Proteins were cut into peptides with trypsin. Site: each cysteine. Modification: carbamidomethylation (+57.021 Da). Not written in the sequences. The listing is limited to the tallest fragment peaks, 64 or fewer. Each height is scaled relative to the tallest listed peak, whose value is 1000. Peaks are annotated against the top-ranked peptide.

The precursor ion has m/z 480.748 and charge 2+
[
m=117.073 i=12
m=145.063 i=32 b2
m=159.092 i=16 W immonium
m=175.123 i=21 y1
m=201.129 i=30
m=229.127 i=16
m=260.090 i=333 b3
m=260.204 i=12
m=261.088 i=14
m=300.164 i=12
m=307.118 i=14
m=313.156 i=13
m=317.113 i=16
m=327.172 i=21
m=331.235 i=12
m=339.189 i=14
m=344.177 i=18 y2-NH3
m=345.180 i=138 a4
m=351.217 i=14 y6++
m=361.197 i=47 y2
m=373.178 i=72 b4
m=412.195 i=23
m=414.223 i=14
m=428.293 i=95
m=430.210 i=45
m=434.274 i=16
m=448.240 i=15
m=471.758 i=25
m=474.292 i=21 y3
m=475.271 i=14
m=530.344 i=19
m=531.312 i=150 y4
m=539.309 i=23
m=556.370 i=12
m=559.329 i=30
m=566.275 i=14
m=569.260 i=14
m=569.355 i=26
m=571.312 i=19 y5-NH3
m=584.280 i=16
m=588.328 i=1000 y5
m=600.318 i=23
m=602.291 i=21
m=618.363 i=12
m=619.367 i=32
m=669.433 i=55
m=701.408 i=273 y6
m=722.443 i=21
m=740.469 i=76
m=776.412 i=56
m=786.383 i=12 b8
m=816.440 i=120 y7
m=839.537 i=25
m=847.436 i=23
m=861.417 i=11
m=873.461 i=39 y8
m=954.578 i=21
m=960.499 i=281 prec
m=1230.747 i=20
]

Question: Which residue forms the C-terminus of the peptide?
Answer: Arginine, R.

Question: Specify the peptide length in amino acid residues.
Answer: Length: 9 residues.

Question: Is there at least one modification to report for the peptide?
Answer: No.

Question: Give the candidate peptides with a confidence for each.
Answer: SGDIGGLWR
How sure: high, 99%

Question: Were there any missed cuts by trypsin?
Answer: No missed cleavages.

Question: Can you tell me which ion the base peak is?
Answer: The peak at m/z 588.328 belongs to y5, i.e. the last 5 residues (GGLWR), charge 1+.